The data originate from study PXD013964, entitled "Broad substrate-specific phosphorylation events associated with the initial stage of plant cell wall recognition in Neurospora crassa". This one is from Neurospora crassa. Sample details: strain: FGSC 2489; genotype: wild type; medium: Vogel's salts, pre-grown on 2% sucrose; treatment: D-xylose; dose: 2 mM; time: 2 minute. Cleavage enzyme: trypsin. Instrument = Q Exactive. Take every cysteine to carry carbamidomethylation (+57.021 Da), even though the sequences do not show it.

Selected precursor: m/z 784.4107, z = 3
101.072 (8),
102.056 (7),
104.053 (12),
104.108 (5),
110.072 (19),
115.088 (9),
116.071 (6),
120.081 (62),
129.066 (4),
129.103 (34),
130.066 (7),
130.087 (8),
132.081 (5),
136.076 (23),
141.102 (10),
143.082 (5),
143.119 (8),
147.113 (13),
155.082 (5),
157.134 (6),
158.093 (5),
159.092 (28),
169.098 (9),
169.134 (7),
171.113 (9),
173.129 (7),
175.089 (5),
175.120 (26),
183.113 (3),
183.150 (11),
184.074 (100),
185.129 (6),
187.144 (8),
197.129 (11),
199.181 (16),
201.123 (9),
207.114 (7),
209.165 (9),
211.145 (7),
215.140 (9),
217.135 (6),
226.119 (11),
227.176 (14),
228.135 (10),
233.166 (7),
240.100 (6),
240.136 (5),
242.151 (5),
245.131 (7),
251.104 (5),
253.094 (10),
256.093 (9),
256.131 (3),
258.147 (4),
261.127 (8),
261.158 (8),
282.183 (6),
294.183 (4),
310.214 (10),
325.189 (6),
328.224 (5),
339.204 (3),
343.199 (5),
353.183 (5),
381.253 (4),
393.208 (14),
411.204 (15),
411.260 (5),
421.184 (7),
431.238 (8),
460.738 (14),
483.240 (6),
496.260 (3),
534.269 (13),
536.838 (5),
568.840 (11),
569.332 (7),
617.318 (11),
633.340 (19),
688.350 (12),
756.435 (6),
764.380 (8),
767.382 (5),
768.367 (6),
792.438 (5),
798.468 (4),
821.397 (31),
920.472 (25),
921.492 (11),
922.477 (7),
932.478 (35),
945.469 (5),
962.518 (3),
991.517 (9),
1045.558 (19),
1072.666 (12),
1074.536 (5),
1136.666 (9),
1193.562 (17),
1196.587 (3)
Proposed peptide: DHPALVMGVASDILFPAWQQR
Match confidence: probable
PTMs: none
Molecular formula: C107H163N29O29S
Bond coverage: 16 of 20
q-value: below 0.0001
Source protein: Homoserine O-acetyltransferase (NCU00536, Q7SDK8)
Residues: 458-478
Precursor neutral mass: 2350.210 Da
Peak labels: [(101.072, "imm(Q)"), (104.053, "imm(M)"), (110.072, "imm(H)"), (120.081, "imm(F)"), (158.093, "y1-NH3"), (159.092, "imm(W)"), (175.120, "y1"), (228.135, "GVA internal"), (240.136, "VAS-H2O internal"), (253.094, "b2"), (258.147, "VAS internal"), (282.183, "PAL internal"), (381.253, "PALV internal"), (393.208, "y6²⁺"), (411.204, "b8²⁺"), (421.184, "b4"), (431.238, "y3"), (460.738, "b9²⁺"), (483.240, "PAWQ internal"), (496.260, "b10²⁺"), (534.269, "b5"), (617.318, "y4"), (633.340, "b6"), (688.350, "y5"), (764.380, "b7"), (821.397, "b8"), (920.472, "b9"), (932.478, "y7"), (991.517, "b10"), (1045.558, "y8"), (1193.562, "b12")]